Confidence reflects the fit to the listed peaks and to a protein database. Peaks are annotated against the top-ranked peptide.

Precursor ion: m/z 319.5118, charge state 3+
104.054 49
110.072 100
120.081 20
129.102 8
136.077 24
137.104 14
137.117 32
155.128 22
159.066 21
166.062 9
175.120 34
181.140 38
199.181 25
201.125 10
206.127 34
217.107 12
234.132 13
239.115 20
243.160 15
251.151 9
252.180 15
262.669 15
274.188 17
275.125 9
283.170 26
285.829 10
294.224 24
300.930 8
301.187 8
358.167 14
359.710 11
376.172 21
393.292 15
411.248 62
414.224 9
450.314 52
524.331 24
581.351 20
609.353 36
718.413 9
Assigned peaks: 181.14 is y1, 294.22 is y2, 393.29 is y3, 450.31 is y4, 581.35 is y5, 718.41 is y6, 359.71 is y6 2+, 285.83 is y7 3+, 239.12 is b2, 376.17 is b3, 358.17 is b3-H2O, 275.13 is int. HH, 104.05 is Imm-M, 110.07 is Imm-H
Potential peptides: {"THHMGVIR[Label:13C(6)]": "99%"}
PTMs: a heavy SILAC label on R8
Monoisotopic mass: 955.5117 Da
Error: +1.9 ppm
Intensity explained: 43%
Cleavages seen: 7 of 7
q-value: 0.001
Protein: Iron-sulfur cluster assembly factor IBA57, mitochondrial (IBA57, Q5T440)
Residues: 269-276
Taxon: Homo sapiens
Order taken from the database: none

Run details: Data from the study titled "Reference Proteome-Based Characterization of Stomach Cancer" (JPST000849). This sample is of Homo sapiens origin. Conditions of this sample: strain: SNU-16; material: cells; health: stomach cancer; fraction: fraction 6. Enzyme: trypsin. Acquisition: HCD on Q Exactive.